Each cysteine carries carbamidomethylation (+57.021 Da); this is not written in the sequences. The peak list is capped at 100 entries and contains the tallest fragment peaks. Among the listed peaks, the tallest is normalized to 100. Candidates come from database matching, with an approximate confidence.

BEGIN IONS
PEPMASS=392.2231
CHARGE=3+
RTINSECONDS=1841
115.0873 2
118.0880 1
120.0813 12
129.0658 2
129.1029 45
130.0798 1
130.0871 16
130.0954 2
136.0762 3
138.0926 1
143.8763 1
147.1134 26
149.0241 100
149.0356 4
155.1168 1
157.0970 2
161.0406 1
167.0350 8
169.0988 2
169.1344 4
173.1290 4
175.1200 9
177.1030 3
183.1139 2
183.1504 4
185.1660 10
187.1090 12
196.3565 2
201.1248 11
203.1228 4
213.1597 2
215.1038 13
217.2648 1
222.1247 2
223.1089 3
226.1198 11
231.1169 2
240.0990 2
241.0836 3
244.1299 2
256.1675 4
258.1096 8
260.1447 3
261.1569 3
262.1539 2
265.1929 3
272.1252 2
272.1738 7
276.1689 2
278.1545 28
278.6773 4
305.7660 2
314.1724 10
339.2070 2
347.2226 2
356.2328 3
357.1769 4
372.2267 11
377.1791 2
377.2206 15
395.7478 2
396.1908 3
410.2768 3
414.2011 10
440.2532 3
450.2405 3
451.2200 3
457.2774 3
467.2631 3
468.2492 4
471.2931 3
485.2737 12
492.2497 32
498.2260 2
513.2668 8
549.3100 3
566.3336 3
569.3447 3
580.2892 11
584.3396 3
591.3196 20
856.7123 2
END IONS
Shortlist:
#1 VKQEVVDVMK (0.99)
Mods: none | Molecular formula: C51H91N13O16S | Precursor error: +4.0 ppm | Share of listed intensity explained: 39% | Organism: Homo sapiens | Precursor neutral mass: 1173.647 Da
What each peak is: 147.11 is y1 | 278.15 is y2 | 377.22 is y3 | 492.25 is y4 | 591.32 is y5 | 356.23 is b3 | 485.27 is b4 | 584.34 is b5 | 129.10 is y1-18 | 130.09 is y1-17 | 260.14 is y2-18 | 339.21 is b3-17 | 467.26 is b4-18 | 468.25 is b4-17 | 566.33 is b5-18 | 440.25 is b8-18^2 | 457.28 is a4 | 314.17 is VVD internal | 357.18 is QEV internal

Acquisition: The specimen is from Homo sapiens. Protein cleavage by trypsin. MS/MS fragmentation: HCD.